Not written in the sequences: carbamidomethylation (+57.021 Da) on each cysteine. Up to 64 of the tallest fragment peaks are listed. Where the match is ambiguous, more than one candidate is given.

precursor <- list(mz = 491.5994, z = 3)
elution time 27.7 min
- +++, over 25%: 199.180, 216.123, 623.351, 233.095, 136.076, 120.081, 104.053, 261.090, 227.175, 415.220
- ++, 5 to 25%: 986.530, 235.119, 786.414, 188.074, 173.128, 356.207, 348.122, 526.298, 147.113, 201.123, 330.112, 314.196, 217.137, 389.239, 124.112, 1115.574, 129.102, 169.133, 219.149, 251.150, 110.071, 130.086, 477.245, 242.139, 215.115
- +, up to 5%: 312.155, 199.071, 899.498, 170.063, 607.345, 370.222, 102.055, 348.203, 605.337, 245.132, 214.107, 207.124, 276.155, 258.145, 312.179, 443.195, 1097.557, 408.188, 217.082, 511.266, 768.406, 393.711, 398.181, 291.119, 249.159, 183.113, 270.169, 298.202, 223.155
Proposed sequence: LIMESIYPHLEK
Confidence in the match: 99%
Chemical formula: C68H109N15O19S
Matched intensity: 70%
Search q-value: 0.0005
Protein's organism: Acetivibrio thermocellus
Labelled peaks: 147.113 is y1 | 276.155 is y2 | 389.239 is y3 | 526.298 is y4 | 623.351 is y5 | 312.179 is y5 2+ | 786.414 is y6 | 393.711 is y6 2+ | 899.498 is y7 | 986.530 is y8 | 1115.574 is y9 | 227.175 is b2 | 129.102 is y1-H2O | 130.086 is y1-NH3 | 258.145 is y2-H2O | 605.337 is y5-H2O | 768.406 is y6-H2O | 1097.557 is y9-H2O | 199.180 is a2 | 173.128 is int SI-CO | 183.113 is int SI-H2O | 199.071 is int ES-H2O | 201.123 is int SI | 207.124 is int PH-CO | 217.082 is int ES | 217.137 is int IM-CO | 223.155 is int HL-CO | 233.095 is int ME-CO | 235.119 is int PH | 245.132 is int IM | 251.150 is int HL | 261.090 is int ME | 330.112 is int MES-H2O | 348.122 is int MES | 348.203 is int PHL | 398.181 is int YPH | 477.245 is int PHLE | 511.266 is int IYPH | 102.055 is Imm-E | 104.053 is Imm-M | 110.071 is Imm-H | 136.076 is Imm-Y

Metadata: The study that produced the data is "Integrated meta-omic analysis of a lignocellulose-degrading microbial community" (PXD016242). Experimental condition: organism: SEM1b microbial consortium (Ruminiclostridium thermocellum, Coprothermobacter proteolyticus, Methanothermobacter thermautotrophicus and others); material: cells from culture; medium: spruce cellulose medium; time: 13 h. The peptides come from proteins digested with trypsin. Instrument and fragmentation method: Q Exactive, HCD.